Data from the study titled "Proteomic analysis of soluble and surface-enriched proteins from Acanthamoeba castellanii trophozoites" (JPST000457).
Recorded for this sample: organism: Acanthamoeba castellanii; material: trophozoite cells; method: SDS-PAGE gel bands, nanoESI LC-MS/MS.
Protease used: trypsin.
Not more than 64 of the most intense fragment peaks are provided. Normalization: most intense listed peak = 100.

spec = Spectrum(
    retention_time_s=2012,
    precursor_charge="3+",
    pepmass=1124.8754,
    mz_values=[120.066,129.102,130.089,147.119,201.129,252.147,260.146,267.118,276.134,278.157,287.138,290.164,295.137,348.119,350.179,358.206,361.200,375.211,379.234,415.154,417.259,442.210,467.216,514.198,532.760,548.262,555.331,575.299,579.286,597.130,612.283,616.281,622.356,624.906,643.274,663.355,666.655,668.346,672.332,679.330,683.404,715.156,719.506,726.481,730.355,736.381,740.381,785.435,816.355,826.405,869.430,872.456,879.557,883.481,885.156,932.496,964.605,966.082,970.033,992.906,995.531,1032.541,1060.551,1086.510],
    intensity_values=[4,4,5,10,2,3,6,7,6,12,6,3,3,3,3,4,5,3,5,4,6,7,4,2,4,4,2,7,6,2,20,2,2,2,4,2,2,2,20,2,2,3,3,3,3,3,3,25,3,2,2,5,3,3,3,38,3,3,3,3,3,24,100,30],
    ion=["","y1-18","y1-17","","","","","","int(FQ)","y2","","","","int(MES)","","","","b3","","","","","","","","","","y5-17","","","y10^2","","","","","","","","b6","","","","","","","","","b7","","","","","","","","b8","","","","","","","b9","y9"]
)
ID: FRAPEALFQPSFLGMESAGIHETTYNSIMK 90%
Mods: none
Formula: C152H230N38O45S2
Calculated monoisotopic mass: 3371.6319 Da
Precursor error: -8.1 ppm
Share of listed intensity explained: 58%
Bonds covered: 8 of 29
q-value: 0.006
Precursor neutral mass: 3371.604 Da